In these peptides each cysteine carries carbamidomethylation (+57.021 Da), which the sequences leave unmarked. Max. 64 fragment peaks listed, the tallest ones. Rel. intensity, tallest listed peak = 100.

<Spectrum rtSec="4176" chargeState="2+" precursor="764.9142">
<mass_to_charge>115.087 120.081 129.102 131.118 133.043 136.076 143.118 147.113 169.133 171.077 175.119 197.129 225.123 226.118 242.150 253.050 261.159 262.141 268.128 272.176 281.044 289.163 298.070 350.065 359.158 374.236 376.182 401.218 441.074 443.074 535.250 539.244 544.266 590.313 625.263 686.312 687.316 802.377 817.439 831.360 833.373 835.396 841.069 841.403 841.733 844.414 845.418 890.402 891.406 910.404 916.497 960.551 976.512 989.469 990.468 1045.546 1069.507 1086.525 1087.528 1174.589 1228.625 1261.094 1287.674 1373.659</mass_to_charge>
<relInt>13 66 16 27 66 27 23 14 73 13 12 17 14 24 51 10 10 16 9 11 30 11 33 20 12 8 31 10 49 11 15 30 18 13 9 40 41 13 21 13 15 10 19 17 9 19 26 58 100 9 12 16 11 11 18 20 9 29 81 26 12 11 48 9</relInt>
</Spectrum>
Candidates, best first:
#1 LQLEEVNITDLNK (99%)
Modifications: none; Elemental formula: C66H113N17O24; Theoretical neutral mass: 1527.8144 Da; Cleavages seen: 9 of 12; From protein: Interleukin-1 receptor antagonist protein (Il1rn, P25086); Observed mass: 1527.814 Da
Ion assignments: 129.102 is y1-H2O; 147.113 is y1; 225.123 is b2-NH3; 242.150 is b2; 261.159 is y2; 374.236 is y3; 590.313 is y5; 817.439 is y7; 916.497 is y8; 1045.546 is y9; 1174.589 is y10; 1287.674 is y11

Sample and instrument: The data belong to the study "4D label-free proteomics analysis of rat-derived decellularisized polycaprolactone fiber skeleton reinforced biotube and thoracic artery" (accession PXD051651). The origin of the sample is Rattus norvegicus. The sample: material: decellularized polycaprolactone fiber reinforced biotube. Proteins were subjected to digestion with trypsin. Instrument and fragmentation method: Orbitrap Fusion, HCD.